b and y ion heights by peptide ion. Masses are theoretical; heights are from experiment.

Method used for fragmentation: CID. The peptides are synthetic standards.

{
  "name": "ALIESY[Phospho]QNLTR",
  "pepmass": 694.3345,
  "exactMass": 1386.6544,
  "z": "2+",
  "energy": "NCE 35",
  "mz": [276.167, 298.213, 389.251, 427.255, 481.211, 503.294, 514.287, 545.732, 602.274, 631.352, 658.816, 757.317, 874.382, 885.375, 961.414, 999.418, 1090.456, 1112.502, 1203.541, 1213.550],
  "i": [20, 11, 9, 14, 4, 16, 7, 19, 100, 21, 7, 6, 22, 8, 67, 4, 37, 20, 9, 9],
  "annotation": ["y2", "b3", "y3", "b4", "y7^2", "y4", "b5", "y8^2", "y9^2", "y5", "y10^2", "b6", "y6", "b7", "y7", "b8", "y8", "b9", "y9", "b10"]
}

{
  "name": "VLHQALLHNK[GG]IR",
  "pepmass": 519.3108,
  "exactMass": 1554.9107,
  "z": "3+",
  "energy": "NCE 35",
  "mz": [213.160, 288.203, 350.219, 391.225, 447.767, 456.774, 478.277, 504.309, 513.796, 530.341, 539.828, 549.314, 603.857, 634.865, 644.384, 662.398, 672.386, 691.407, 728.928, 775.482, 781.443],
  "i": [8, 4, 20, 24, 8, 20, 8, 16, 68, 8, 12, 4, 32, 4, 28, 8, 100, 4, 12, 8, 8],
  "annotation": ["b2", "y2", "b3", "y5^2", "y6^2", "b8^2", "b4", "y7^2", "b9^2", "y3", "y8^2", "b5", "y9^2", "b10^2", "y4", "b6", "y10^2", "b11^2", "y11^2", "b7", "y5"]
}

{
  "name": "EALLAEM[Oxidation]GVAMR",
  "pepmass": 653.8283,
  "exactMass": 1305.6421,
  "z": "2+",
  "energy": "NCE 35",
  "mz": [201.087, 306.159, 314.171, 377.197, 427.255, 440.704, 476.265, 497.246, 498.292, 533.286, 553.788, 589.307, 627.335, 680.322, 774.370, 809.364, 831.392, 880.402, 930.460, 993.486, 1001.497, 1106.570, 1132.538],
  "i": [5, 17, 17, 86, 12, 2, 7, 20, 13, 32, 32, 3, 16, 25, 13, 72, 5, 100, 50, 34, 15, 4, 15],
  "annotation": ["b2", "y2", "b3", "y3", "b4", "y8^2", "y4", "y9^2", "b5", "y5", "y10^2", "y11^2", "b6", "y6", "b7", "y7", "b8", "y8", "b9", "y9", "b10", "y10", "b11"]
}

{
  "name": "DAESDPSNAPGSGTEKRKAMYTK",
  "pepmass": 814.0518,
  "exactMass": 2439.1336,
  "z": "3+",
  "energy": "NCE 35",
  "mz": [316.114, 518.173, 777.409, 869.949, 887.338, 913.465, 961.991, 1019.505, 1063.021, 1127.542, 1147.521],
  "i": [3, 4, 17, 3, 3, 4, 100, 11, 18, 3, 1],
  "annotation": ["b3", "b5", "y14^2", "y16^2", "b9", "y17^2", "y18^2", "y19^2", "y20^2", "y21^2", "b22^2"]
}

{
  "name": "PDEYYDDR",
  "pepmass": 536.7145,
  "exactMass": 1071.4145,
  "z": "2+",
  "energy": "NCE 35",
  "mz": [175.119, 213.087, 284.622, 290.146, 342.130, 405.173, 430.675, 488.188, 505.193, 568.236, 668.256, 731.299, 783.283, 860.342, 898.310, 975.369],
  "i": [19, 31, 1, 100, 34, 20, 5, 12, 36, 69, 9, 80, 90, 91, 10, 53],
  "annotation": ["y1", "b2", "y4^2", "y2", "b3", "y3", "y6^2", "y7^2", "b4", "y4", "b5", "y5", "b6", "y6", "b7", "y7"]
}

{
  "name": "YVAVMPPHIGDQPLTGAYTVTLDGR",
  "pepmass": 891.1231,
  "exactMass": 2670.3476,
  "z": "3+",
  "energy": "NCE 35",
  "mz": [263.139, 334.176, 347.167, 433.245, 460.251, 561.299, 564.285, 590.795, 633.838, 654.824, 660.367, 661.338, 682.364, 703.350, 746.394, 758.391, 759.892, 761.415, 803.907, 810.416, 832.418, 838.927, 874.445, 924.479, 955.977, 957.489, 995.516, 1006.501, 1008.534, 1052.537, 1054.542, 1056.035, 1065.555, 1106.559, 1120.062, 1153.585, 1163.101, 1169.597, 1180.582, 1205.115, 1220.615, 1249.125, 1254.649, 1308.641, 1363.722, 1405.693],
  "i": [2, 5, 2, 6, 2, 7, 13, 1, 2, 2, 9, 2, 9, 12, 8, 4, 6, 11, 5, 11, 1, 7, 20, 16, 8, 7, 4, 10, 1, 12, 100, 9, 1, 3, 61, 12, 3, 11, 2, 48, 4, 1, 2, 7, 3, 1],
  "annotation": ["b2", "b3", "y3", "b4", "y4", "y5", "b5", "b11^2", "y12^2", "b12^2", "y6", "b6", "y13^2", "b13^2", "y14^2", "b7", "b14^2", "y7", "y15^2", "b15^2", "y16^2", "b16^2", "b17^2", "y8", "b18^2", "y18^2", "y9", "b19^2", "b9", "y10", "y20^2", "b20^2", "b10", "b21^2", "y21^2", "y11", "b22^2", "y22^2", "b11", "y23^2", "b23^2", "b24^2", "y24^2", "b12", "y13", "b13"]
}

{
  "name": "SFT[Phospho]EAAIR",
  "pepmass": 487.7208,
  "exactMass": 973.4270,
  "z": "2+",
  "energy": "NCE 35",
  "mz": [175.119, 235.108, 288.203, 359.240, 370.671, 416.122, 430.277, 444.205, 545.164, 559.320, 616.201, 687.239, 740.334, 800.323],
  "i": [19, 32, 21, 51, 3, 17, 100, 9, 10, 36, 10, 5, 65, 10],
  "annotation": ["y1", "b2", "y2", "y3", "y6^2", "b3", "y4", "y7^2", "b4", "y5", "b5", "b6", "y6", "b7"]
}